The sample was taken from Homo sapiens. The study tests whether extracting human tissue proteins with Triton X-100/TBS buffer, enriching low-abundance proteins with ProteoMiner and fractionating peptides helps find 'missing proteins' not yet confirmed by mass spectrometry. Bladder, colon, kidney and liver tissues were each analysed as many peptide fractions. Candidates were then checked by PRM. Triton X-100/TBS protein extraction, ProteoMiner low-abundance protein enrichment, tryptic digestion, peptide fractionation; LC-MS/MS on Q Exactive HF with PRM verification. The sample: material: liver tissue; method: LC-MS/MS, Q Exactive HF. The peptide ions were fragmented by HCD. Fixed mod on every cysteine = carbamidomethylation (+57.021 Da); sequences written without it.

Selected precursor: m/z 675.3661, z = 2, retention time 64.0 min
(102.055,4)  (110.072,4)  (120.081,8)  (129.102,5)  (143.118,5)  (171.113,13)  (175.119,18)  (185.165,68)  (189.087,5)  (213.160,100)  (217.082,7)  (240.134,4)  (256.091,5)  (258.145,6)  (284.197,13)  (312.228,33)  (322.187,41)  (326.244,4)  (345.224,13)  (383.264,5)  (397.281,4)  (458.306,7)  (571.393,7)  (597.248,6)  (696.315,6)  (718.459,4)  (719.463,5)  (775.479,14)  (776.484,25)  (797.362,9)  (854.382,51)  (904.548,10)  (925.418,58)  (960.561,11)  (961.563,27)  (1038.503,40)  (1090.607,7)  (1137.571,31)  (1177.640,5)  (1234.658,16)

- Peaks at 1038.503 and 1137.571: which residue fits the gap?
  The interval measures 99.068 and matches valine (V), residue mass 99.068.

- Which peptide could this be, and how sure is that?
  VIVLAGTVCDFR (almost certain, 99%)

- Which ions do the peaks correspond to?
  213.160 (b2), 185.165 (a2), 925.418 (y8), 854.382 (y7), 322.187 (y2), 1038.503 (y9), 312.228 (b3), 1137.571 (y10), 175.119 (y1), 284.197 (internal-VLA), 797.362 (y6), 120.081 (immonium F), 258.145 (internal-GTV), 696.315 (y5), 597.248 (y4), 240.134 (internal-GTV-H2O), 397.281 (internal-IVLA), 326.244 (internal-IVL)

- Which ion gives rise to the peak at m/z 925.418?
  The ion y8 accounts for m/z 925.418: the last 8 residues (AGTVCDFR), charge 1+.